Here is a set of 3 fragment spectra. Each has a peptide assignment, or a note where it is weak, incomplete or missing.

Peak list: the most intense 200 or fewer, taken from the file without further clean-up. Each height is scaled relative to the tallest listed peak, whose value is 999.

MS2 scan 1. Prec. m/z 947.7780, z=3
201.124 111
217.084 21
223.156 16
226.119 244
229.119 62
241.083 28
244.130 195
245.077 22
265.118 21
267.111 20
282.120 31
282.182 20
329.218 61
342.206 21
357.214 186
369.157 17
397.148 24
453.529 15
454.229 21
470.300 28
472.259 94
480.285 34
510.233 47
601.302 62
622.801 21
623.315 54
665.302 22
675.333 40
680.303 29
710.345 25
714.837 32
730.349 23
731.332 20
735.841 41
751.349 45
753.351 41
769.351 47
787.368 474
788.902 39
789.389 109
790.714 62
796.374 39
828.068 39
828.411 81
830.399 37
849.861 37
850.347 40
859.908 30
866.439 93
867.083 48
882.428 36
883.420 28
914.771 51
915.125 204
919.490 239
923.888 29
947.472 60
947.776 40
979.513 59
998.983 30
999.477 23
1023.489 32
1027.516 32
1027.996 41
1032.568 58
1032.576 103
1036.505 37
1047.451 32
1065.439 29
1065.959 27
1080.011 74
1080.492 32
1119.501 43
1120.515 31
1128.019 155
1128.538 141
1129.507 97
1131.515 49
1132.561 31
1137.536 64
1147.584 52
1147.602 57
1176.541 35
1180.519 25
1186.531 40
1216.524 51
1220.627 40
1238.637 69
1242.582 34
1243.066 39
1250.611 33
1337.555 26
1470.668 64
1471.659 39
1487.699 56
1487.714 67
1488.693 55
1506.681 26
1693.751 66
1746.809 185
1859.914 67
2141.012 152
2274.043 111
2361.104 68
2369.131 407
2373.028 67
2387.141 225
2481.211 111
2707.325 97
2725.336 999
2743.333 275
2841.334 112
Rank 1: GSVILDSGHLSTASS(+79.97)SDDLK(+4.03)GEEGSFR(+6.02)
Confidence: 65%
Other candidates: GSVILDSGHLSTAS(+79.97)SSDDLK(+4.03)GEEGSFR(+6.02) [25%]
Localization is not certain.
Protein: Unconventional myosin-XVIIIa (MYO18A, Q92614)
Protein positions: 88-114
Annotation (top candidate):
y7	787.368
b3-H2O	226.119
y8	919.490
y23-H3PO4	2387.141
prec-H3PO4+++	915.125
b3	244.130
b4	357.214
prec	2841.334
y22-H3PO4	2274.043
y4	472.259
b9	866.439
y21-H3PO4++	1080.011
b13	1238.637
y22-H3PO4++	1137.536
y5	601.302
a4	329.218
b10	979.513
y9	1032.568
y10	1147.602
y11-NH3++	623.315
y7-H2O	769.351
y14-H3PO4++	753.351
b20++	1027.996
y12++	675.333
y22++	1186.531
prec+++	947.776
b13-H2O	1220.627
y23++	1243.066
y20-H3PO4++	1036.505
b23-H2O++	1176.541
y24-H3PO4++	1250.611
SGH internal	282.120
b5	470.300
DSGH internal	397.148
y6	730.349
y11-H2O++	622.801

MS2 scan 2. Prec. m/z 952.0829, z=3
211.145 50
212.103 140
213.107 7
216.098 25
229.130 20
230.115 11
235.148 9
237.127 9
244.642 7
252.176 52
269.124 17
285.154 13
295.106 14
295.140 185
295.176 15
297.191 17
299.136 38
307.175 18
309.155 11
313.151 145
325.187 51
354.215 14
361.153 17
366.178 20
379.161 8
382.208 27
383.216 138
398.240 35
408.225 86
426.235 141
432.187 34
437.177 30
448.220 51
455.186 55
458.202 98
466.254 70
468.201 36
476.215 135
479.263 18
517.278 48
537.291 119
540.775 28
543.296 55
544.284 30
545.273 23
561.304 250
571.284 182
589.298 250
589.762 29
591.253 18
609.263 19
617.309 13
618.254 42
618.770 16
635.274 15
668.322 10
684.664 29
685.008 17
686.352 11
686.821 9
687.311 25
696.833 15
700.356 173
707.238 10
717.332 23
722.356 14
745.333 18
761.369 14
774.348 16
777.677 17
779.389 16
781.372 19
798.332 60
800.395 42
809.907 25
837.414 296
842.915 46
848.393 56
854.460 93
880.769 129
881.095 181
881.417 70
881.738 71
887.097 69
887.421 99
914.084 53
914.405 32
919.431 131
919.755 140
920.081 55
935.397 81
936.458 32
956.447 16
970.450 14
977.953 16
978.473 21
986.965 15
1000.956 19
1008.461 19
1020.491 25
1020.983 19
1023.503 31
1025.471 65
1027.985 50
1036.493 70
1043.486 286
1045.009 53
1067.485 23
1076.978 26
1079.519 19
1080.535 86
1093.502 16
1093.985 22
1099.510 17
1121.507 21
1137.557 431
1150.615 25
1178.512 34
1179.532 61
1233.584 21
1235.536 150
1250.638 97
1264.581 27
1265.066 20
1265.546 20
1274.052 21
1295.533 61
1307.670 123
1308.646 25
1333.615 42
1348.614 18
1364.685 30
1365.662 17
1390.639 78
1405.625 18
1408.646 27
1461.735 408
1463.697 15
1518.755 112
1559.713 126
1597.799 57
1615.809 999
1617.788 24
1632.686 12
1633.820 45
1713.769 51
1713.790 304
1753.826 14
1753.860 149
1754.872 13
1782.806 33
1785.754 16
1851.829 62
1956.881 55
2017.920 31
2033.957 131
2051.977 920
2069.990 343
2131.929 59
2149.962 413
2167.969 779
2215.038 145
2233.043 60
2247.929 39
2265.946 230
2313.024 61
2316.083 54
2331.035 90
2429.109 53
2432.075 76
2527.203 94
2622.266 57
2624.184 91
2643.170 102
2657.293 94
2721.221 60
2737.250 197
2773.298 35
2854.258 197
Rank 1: LPNTYPNSSS(+79.97)PGPGGLGGSVHYAT(+79.97)MAR(+6.02)
Confidence: 90%
Other candidates: LPNTYPNSS(+79.97)SPGPGGLGGSVHYAT(+79.97)MAR(+6.02) [5%]
Localization is not certain.
Molecular formula: C110[13C]6H180N34O44P2S
Mass error: -0.7 ppm
Bond coverage: 17 of 26
Protein: Dedicator of cytokinesis protein 7 (DOCK7, Q96N67)
Protein positions: 855-881
Annotation (top candidate):
y17-H3PO4	1615.809
y22-H3PO4	2167.969
y11-H3PO4	1137.557
y15-H3PO4	1461.735
y17	1713.790
y7-H3PO4	837.414
b10-H3PO4	1043.486
a5	561.304
b5	589.298
y22	2265.946
PNT-H2O internal	295.140
b5-H2O	571.284
y6-H3PO4	700.356
y11	1235.536
PNT internal	313.151
b4	426.235
PN internal	212.103
y3	383.216
PNTY internal	476.215
prec-H3PO4+++	919.431
y15	1559.713
y13-H3PO4	1307.670
y5-H3PO4	537.291
y16-H3PO4	1518.755
y26-H3PO4	2643.170
b8	887.421
y12-H3PO4	1250.638
y23-H3PO4	2331.035
b4-H2O	408.225
y10-H3PO4	1080.535
y7	935.397
y24-H3PO4	2432.075
y4-H3PO4	466.254
b12	1295.533
y6	798.332
y17-H2O++	848.393
y20-H3PO4	1956.881
y2	252.176
b3	325.187
b2	211.145
b7	800.395
y22-H2O	2247.929
PNS internal	299.136
y7++	468.201
a4	398.240
y10	1178.512
y18-H3PO4	1782.806
y14-H3PO4	1364.685
y10++	589.762
y10-H3PO4++	540.775
b15-H3PO4	1408.646
PGGLG internal	382.208
NT internal	216.098
PNTYPN internal	687.311
PGPGG internal	366.178
y11-H2O++	609.263
PGPGGL internal	479.263
y12	1348.614
b3-H2O	307.175
GPGG internal	269.124
a3	297.191
NTY-H2O internal	361.153
b9-H2O	956.447
y5	635.274
GGLG internal	285.154
PGPG internal	309.155
b6	686.352
y2-NH3	235.148
NTY internal	379.161
PN internal 13C	213.107

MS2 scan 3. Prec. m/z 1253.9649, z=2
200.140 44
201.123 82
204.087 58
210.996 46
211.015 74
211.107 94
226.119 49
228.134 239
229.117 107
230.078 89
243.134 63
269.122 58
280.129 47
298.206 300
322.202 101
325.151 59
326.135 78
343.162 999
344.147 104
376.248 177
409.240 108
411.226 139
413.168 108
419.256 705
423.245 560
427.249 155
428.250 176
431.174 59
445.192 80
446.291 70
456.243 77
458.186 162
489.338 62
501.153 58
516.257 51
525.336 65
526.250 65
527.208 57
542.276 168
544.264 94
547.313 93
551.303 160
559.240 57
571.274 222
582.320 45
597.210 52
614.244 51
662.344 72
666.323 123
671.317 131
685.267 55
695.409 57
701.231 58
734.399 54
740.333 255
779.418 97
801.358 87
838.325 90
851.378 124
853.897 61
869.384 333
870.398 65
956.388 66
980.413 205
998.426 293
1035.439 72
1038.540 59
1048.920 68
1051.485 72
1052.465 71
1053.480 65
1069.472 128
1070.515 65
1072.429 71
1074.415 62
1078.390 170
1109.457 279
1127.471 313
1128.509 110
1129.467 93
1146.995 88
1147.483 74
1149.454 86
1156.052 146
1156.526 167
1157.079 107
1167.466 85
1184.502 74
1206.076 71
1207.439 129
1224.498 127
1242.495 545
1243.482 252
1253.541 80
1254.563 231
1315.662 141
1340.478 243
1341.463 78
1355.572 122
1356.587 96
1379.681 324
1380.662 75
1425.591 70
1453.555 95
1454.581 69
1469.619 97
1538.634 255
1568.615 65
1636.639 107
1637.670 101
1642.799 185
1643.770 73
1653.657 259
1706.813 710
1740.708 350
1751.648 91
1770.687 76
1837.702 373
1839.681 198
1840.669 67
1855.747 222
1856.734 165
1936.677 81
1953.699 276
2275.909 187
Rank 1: LNDLDSDS(+79.97)NLDEEES(+79.97)EDEFK(+4.03)
Confidence: 85%
Other candidates: LNDLDS(+79.97)DSNLDEEES(+79.97)EDEFK(+4.03) [15%]
Localization is not certain.
Molecular formula: C95H141[2H]4N23O52P2
Mass error: +0.7 ppm
Bond coverage: 11 of 19
Protein: Remodeling and spacing factor 1 (RSF1, Q96T23)
Protein positions: 1091-1110
Annotation (top candidate):
b3	343.162
y10-H3PO4	1242.495
y7-H3PO4	869.384
y9-H3PO4	1127.471
y2	298.206
y8-H3PO4	998.426
y16-H3PO4	1953.699
y6-H3PO4	740.333
y10	1340.478
b2	228.134
b5	571.274
a4	428.250
y8-H2O	1078.390
y4	542.276
NDLD internal	458.186
y3	427.249
y5	671.317
y9-H2O	1207.439
b10-H3PO4	1069.472
y11-H3PO4	1355.572
y3-H2O	409.240
y13-H3PO4	1636.639
DLD internal	344.147
y12-H3PO4	1469.619
y11-H3PO4 13C	1356.587
y11	1453.555
b2-NH3	211.107
y14-H3PO4	1751.648
y6	838.325
b10-H2O	1149.454
b10	1167.466
y15	1936.677
b3-NH3	326.135
b4	456.243
b11-H3PO4	1184.502
b9-H3PO4	956.388
b3-H2O	325.151
DLDS internal	431.174
a2	200.140

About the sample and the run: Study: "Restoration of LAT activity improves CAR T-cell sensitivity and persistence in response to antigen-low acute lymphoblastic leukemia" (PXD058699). Derived from Homo sapiens. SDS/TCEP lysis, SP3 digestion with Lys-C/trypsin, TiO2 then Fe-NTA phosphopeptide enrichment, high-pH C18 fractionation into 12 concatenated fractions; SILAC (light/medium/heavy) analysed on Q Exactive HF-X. Proteolytic enzyme: trypsin. These spectra were measured on Q Exactive HF-X. The software merged each recognised isotope cluster into one peak at charge 1.